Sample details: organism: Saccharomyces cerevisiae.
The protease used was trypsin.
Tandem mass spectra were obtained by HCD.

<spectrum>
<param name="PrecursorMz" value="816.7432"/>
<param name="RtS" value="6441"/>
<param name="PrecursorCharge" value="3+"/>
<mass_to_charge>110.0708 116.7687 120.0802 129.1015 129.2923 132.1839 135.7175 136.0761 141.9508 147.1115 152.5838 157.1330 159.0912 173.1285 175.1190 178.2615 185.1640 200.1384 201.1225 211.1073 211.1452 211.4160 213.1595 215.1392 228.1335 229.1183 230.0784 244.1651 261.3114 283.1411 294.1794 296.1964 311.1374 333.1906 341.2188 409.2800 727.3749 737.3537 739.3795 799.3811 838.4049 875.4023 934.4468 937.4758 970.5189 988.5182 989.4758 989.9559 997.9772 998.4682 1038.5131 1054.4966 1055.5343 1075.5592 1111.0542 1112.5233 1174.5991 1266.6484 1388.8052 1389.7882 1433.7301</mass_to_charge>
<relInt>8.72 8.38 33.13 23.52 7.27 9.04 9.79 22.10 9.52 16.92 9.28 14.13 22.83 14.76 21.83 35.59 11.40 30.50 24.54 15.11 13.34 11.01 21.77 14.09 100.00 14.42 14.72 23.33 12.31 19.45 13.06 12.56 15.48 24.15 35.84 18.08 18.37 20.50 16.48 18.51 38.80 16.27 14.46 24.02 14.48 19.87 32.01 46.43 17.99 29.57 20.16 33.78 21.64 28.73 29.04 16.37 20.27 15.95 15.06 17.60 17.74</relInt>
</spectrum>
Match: INLLQDNFSHDLTVTFQEWK
Conf.: very high, 99%
PTMs: none; Elemental formula: C112H166N28O34; Theoretical neutral mass: 2447.2121 Da; Stretches of unproven order: I1-N2, Q5-H10, D11-L12, F16-E18
Labelled peaks: {"228.1335": "b2", "838.4049": "y6", "341.2188": "b3", "1054.4966": "y17(2+)", "120.0802": "Imm-F", "200.1384": "a2", "1111.0542": "y18(2+)", "333.1906": "y2", "937.4758": "y7", "129.1015": "y1-H2O", "159.0912": "Imm-W", "737.3537": "y5", "1038.5131": "y8", "997.9772": "y16(2+)", "147.1115": "y1", "1266.6484": "y10", "211.1073": "b2-NH3", "110.0708": "Imm-H"}